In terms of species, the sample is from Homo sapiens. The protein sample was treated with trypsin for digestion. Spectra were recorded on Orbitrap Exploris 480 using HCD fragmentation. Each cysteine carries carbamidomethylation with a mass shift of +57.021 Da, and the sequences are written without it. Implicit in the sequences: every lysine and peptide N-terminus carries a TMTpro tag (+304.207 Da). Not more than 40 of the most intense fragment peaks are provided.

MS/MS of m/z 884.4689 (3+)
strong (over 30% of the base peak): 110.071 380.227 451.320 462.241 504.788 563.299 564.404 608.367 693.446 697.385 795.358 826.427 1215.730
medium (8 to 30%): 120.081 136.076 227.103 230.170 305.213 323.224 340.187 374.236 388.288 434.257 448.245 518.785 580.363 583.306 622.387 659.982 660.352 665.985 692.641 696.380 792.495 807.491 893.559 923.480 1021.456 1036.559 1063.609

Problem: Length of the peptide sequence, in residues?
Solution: 17 residues.

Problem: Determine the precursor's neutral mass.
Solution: Using (m/z − 1.00728) × 3, the mass is 2650.385 Da.

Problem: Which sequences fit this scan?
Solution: {"S[+79.9663]PPEPEIINQVQQNELK": "firm, 99%"}

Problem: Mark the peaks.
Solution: tag ion 305.213, int PEI 340.187, y1 451.320, y2 564.404, y3 693.446, b4-98 697.385, b4 795.358, y4 807.491, b6-98 923.480, b6 1021.456, b7-98 1036.559, y6 1063.609

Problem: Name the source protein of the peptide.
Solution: Phosphatidylinositide phosphatase SAC2 (INPP5F, Q9Y2H2), residues 1103 to 1119.

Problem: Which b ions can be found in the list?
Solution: b4 and b6.

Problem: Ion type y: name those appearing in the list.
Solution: y1, y2, y3, y4 and y6.